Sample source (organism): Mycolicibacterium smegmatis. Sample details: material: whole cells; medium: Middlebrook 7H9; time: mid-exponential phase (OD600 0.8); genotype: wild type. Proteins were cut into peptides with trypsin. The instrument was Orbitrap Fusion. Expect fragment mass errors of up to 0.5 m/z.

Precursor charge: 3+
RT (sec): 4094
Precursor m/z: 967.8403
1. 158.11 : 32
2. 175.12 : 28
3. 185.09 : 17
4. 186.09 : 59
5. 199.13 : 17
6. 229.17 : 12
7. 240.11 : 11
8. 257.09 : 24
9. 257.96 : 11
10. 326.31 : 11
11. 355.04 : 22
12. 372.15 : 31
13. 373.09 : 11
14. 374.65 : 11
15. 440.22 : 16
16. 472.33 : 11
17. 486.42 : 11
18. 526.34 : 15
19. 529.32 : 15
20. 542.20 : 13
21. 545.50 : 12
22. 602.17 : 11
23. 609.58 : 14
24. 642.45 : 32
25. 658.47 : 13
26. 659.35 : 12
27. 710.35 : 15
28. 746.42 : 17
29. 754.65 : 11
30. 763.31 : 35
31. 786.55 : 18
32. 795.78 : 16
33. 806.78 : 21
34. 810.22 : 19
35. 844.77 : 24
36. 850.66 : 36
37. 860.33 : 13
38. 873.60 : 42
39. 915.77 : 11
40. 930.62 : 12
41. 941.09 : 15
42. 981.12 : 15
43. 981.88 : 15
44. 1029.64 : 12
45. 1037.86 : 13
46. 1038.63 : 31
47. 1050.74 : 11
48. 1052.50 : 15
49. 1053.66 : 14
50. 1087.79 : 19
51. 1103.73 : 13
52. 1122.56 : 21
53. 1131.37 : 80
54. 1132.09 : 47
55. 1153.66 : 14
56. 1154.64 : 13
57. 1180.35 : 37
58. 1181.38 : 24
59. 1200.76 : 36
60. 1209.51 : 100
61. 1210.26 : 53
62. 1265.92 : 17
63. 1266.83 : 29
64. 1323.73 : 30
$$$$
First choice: NAADLGVSVNTDHLDLLTHEKEGALIR
ID confidence: 99%
Mods: none
Precursor mass error: -0.0 ppm
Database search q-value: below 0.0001
Protein's organism: Mycolicibacterium smegmatis
Precursor neutral mass: 2900.499 Da
Peaks accounted for:
  158.11 a2
  175.12 y1
  186.09 b2
  229.17 a3
  240.11 b3-NH3
  257.09 b3
  372.15 b4
  373.09 b4 M+1
  472.33 y4
  529.32 y5
  542.20 b6
  658.47 y6
  710.35 b8-H2O
  754.65 y20^3
  786.55 y7
  806.78 y22^3
  930.62 y16^2
  981.12 y17^2
  1052.50 y9
  1087.79 y19^2
  1131.37 y20^2
  1153.66 y10
  1180.35 y21^2
  1209.51 y22^2
  1265.92 y23^2
  1266.83 y11